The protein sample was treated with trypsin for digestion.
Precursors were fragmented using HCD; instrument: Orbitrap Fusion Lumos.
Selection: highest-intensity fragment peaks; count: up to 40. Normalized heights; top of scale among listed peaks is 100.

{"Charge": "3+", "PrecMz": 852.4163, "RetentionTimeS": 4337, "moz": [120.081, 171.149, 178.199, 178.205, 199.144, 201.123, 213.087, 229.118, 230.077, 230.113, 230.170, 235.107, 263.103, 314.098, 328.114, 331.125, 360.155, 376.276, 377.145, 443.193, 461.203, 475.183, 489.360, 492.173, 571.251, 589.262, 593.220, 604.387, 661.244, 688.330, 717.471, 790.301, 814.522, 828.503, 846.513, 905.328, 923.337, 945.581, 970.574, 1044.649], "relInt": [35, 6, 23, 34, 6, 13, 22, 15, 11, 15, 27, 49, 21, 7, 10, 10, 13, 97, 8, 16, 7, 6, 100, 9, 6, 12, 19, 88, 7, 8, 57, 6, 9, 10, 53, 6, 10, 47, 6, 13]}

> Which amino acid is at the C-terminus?
K, lysine.

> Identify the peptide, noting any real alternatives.
DFNDTSQDPDFTQVVELDLK[TMT6plex]
Estimated probability: 99%

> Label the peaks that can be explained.
  120.08 imm. F
  171.15 VV-CO internal
  199.14 VV internal
  201.12 VE-CO internal
  213.09 DP internal
  229.12 VE internal
  230.08 ND internal
  230.11 TQ internal
  230.17 tag ion
  235.11 a2
  263.10 b2
  328.11 DPD internal
  331.13 NDT internal
  360.16 PDF internal
  376.28 y1
  377.15 b3
  461.20 PDFT internal
  475.18 DPDF internal
  489.36 y2
  492.17 b4
  589.26 PDFTQ internal
  593.22 b5
  604.39 y3
  688.33 PDFTQV internal
  717.47 y4
  790.30 b7-H2O
  828.50 y5-H2O
  846.51 y5
  905.33 b8-H2O
  923.34 b8
  945.58 y6
  1044.65 y7

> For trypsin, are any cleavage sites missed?
The peptide contains none.

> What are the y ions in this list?
y1, y2, y3, y4, y5, y6 and y7.

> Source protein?
Cytoplasmic aconitate hydratase (Aco1, P28271), residues 345 to 364.

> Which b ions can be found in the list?
b2, b3, b4, b5 and b8.